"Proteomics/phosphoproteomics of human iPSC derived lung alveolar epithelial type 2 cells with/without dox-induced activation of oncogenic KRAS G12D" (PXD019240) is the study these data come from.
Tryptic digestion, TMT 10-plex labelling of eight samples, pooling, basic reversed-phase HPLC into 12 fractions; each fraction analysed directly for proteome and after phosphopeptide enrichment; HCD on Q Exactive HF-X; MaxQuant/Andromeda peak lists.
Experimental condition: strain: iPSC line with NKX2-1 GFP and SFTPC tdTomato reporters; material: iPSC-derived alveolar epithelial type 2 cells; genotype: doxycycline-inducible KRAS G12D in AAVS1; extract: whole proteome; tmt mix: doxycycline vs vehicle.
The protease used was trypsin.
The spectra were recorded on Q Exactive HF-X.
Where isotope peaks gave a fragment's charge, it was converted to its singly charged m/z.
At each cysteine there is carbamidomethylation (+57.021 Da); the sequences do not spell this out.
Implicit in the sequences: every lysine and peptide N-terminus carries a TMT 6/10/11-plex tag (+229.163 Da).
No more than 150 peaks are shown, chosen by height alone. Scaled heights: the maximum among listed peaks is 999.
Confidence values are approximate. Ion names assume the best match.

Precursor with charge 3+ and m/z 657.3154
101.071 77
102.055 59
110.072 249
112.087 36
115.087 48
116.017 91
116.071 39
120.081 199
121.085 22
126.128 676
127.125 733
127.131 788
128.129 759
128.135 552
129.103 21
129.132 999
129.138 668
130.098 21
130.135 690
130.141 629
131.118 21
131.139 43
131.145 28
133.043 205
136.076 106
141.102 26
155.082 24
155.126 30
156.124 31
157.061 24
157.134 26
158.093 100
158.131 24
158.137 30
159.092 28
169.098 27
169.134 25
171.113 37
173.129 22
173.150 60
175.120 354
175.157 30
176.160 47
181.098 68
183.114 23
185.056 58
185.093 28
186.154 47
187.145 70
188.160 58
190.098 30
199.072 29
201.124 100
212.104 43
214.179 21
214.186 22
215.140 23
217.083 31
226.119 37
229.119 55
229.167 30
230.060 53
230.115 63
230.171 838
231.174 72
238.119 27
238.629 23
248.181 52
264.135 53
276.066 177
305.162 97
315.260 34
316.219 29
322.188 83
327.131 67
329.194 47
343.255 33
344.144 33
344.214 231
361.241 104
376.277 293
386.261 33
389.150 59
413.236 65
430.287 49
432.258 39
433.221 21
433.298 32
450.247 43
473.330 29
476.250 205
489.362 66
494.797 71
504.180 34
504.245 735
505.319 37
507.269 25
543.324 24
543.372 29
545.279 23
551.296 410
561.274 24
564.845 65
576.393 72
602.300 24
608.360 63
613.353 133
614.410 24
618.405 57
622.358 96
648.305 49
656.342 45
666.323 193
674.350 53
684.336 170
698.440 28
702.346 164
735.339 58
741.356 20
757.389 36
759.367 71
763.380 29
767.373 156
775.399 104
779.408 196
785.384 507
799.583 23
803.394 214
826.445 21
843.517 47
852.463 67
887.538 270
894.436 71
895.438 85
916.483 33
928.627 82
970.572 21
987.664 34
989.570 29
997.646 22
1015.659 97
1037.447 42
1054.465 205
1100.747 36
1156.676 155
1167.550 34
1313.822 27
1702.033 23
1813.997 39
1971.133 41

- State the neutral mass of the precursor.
  1968.924 Da, from (m/z − 1.00728) × 3.

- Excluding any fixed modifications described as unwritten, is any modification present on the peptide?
  No, none.

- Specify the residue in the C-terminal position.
  R, that is, arginine.

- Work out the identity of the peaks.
  101.071 is imm. Q; 112.087 is imm. R-17; 120.081 is imm. F; 121.085 is imm. F+i; 126.128 is reporter; 127.125 is reporter; 127.131 is reporter; 128.129 is reporter; 128.135 is reporter; 129.132 is reporter; 129.138 is reporter; 130.135 is reporter; 130.141 is reporter; 131.139 is reporter; 131.145 is reporter; 133.043 is imm. C(cam); 158.093 is y1-17; 175.120 is y1; 187.145 is int TI-28; 199.072 is int DT-18; 201.124 is int DL-28; 212.104 is int TQ-18; 215.140 is int TI; 217.083 is int DT; 229.119 is int DL; 230.115 is int TQ; 230.171 is intact tag; 231.174 is intact tag+i; 276.066 is int CD; 305.162 is y2-17; 316.219 is a1; 322.188 is y2; 344.144 is int DLD; 344.214 is b1; 389.150 is int ICD; 433.221 is y3-17; 450.247 is y3; 476.250 is a2; 504.180 is int CDLD; 504.245 is b2; 551.296 is y4; 666.323 is y5; 674.350 is a4; 684.336 is b4-18; 702.346 is b4; 775.399 is a5; 779.408 is y6; 785.384 is b5-18; 803.394 is b5; 894.436 is y7; 916.483 is b6; 1037.447 is y8-17; 1054.465 is y8; 1167.550 is y9

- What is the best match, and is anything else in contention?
  NCPTTICDLDTQFR - confident

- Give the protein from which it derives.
  Sortilin-related receptor (SORL1, Q92673), residues 1111 to 1124.

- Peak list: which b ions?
  b1, b2, b4, b5 and b6.